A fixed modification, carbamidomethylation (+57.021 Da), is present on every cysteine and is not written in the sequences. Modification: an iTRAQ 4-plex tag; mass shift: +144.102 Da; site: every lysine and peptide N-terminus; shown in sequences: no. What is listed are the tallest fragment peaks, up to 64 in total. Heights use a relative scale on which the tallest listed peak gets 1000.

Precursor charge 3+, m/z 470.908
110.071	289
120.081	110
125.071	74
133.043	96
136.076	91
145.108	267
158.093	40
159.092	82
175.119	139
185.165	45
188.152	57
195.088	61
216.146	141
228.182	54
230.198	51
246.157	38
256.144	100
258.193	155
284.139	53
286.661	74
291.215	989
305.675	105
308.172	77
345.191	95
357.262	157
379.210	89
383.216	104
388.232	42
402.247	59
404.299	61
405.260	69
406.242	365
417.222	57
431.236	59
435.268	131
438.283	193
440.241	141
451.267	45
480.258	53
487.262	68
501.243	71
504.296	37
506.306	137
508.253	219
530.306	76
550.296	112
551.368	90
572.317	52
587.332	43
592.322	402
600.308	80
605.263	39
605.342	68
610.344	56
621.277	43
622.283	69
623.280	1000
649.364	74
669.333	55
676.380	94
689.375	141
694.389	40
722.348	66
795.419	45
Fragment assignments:
291.215  y1
406.242  y2
592.322  y3
689.375  y4
345.191  y4++
216.146  b1
379.210  b2
508.253  b3
623.280  b4
722.348  b5
388.232  y2-H2O
605.263  b4-H2O
188.152  a1
480.258  a3
256.144  internal PW-CO
284.139  internal PW
136.076  imm(Y)
159.092  imm(W)
145.108  intact tag
Peptide call: AYEDVPWDK (prob. 99%)
Theoretical neutral mass: 1409.7071 Da
Intensity explained: 53%
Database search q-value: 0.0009
Source protein: Protein SPMIP7 (Spmip7, Q5NC83)
Precursor neutral mass: 1409.702 Da

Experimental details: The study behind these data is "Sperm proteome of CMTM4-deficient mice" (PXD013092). Species: Mus musculus. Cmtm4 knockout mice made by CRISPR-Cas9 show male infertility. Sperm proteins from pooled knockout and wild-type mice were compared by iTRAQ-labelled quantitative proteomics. Recorded for this sample: material: sperm; itraq mix: Cmtm4 knockout and wild type. Digest: trypsin. Mass spectrometer used: Q Exactive.